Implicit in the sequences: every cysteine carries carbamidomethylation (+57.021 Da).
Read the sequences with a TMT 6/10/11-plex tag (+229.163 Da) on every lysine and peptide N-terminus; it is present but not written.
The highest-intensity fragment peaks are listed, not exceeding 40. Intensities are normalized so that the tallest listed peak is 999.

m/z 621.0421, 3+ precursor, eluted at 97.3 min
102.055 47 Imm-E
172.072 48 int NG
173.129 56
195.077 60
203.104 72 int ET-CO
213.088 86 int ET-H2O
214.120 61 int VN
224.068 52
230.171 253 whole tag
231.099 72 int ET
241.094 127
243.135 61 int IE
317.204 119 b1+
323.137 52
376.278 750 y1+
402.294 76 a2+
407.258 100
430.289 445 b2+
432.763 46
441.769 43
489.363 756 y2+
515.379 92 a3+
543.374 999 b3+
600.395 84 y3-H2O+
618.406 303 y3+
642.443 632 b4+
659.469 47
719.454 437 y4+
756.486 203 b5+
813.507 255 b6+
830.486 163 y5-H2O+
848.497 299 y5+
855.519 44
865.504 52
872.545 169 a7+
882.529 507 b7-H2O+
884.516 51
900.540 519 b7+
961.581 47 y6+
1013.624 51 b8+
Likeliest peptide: SLIVNGSIETELK
Probability: 99%
Mods: only the fixed ones
Formula: C77[13C]8H147N17[15N]2O26
Calculated mass: 1860.0974 Da
Precursor error: +3.8 ppm
Matched intensity: 91%
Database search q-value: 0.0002
Protein's organism: Desulfitobacterium hafniense
Precursor neutral mass: 1860.104 Da

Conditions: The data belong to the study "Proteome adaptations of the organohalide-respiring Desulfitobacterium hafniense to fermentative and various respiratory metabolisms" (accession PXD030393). In terms of species, the sample is from Desulfitobacterium hafniense DCB-2. Sample conditions: strain: DCB-2; material: cells; extract: OFF-Gel peptide fraction; fraction: 02. The enzyme used for digestion was trypsin. The instrument was Orbitrap Fusion Lumos, and the fragmentation method was HCD.